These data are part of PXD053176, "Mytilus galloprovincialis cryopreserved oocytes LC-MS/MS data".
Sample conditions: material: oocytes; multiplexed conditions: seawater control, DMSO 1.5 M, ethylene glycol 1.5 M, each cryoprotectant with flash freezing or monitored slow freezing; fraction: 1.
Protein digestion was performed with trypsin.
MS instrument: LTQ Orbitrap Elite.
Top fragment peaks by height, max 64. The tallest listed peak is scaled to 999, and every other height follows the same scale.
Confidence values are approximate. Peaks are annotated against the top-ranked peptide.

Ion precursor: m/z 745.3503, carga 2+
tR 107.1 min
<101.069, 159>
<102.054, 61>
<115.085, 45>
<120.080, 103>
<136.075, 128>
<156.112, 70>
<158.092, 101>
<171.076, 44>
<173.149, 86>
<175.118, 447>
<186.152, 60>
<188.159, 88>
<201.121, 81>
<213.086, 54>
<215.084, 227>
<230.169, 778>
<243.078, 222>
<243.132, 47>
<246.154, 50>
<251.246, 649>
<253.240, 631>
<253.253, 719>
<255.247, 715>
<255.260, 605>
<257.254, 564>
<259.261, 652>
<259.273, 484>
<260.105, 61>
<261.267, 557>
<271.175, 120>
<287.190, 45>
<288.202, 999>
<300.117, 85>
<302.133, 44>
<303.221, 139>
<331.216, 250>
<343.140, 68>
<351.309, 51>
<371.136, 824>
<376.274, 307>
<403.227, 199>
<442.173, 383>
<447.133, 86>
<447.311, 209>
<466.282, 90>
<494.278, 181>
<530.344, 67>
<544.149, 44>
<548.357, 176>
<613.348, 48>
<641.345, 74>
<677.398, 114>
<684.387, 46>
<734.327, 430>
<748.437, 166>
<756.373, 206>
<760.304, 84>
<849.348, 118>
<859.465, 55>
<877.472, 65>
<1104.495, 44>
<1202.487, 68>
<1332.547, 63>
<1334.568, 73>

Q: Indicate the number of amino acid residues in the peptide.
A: Peptide length = 10 residues.

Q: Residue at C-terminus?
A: Residue: arginine (R).

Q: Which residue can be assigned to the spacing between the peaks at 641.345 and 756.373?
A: It works out to 115.028, which fits asparagine (N) with deamidation (residue mass 115.027).

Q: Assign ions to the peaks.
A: 102.054 immonium E, 120.080 immonium F, 136.075 immonium Y, 158.092 y1-NH3+, 175.118 y1+, 230.169 tag ion, 271.175 y2-NH3+, 288.202 y2+, 303.221 a1+, 331.216 b1+, 403.227 y3+, 447.133 internal N[+0.9840]SED, 466.282 a2+, 494.278 b2+, 613.348 a3+, 641.345 b3+, 734.327 y6+, 756.373 b4+, 849.348 y7+, 1202.487 b8+

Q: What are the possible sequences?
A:
* [+229.1629]-TYFN[+0.9840]SEDDLR (near certain)

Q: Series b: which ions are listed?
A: b1, b2, b3, b4 and b8.

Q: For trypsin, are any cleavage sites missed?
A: No, none.

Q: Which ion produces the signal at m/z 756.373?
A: It is b4+ at m/z 756.373: the first 4 residues (TYFN), charge 1+.

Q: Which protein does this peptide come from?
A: Prenylcysteine oxidase / farnesylcysteine lyase (MGAL_10B029304, A0A8B6ET55), residues 401 to 410.